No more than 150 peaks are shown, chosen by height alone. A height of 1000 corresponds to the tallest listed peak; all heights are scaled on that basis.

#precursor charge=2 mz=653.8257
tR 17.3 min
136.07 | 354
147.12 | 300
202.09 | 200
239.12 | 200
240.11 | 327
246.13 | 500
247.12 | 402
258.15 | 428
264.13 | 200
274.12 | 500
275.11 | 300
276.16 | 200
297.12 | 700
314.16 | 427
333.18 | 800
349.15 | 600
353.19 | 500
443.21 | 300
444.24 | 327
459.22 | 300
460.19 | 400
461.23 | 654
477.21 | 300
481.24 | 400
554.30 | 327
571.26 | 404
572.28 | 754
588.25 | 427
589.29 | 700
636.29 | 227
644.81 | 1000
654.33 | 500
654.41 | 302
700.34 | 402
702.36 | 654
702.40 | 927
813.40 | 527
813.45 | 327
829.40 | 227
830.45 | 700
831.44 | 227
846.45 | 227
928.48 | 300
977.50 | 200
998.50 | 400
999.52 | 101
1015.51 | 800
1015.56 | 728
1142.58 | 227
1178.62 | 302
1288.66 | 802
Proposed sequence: QYGQQLQQGEK (0.99)
PTMs: none
Elemental formula: C55H87N17O20
Calculated mass: 1305.6313 Da
Precursor error: +4.2 ppm
Cleavages seen: 10 of 10
Order taken from the database: none
Fragment ions: {"147.12": "y1", "276.16": "y2", "333.18": "y3", "461.23": "y4", "589.29": "y5", "702.36": "y6", "830.45": "y7", "1015.51": "y9", "1178.62": "y10", "349.15": "b3", "477.21": "b4", "846.45": "b7", "258.15": "y2-H2O", "443.21": "y4-H2O", "572.28": "y5-NH3", "813.40": "y7-NH3", "998.50": "y9-NH3", "274.12": "b2-H2O", "275.11": "b2-NH3", "459.22": "b4-H2O", "460.19": "b4-NH3", "588.25": "b5-NH3", "700.34": "b6-H2O", "829.40": "b7-NH3", "264.13": "a2", "644.81": "parent-H2O++", "136.07": "imm(Y)", "999.52": "y9-NH3 13C"}

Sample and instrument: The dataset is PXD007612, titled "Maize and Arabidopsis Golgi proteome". Species listed for the study: Arabidopsis thaliana and Zea mays. Proteins were digested with trypsin. MS/MS acquired on TripleTOF 5600.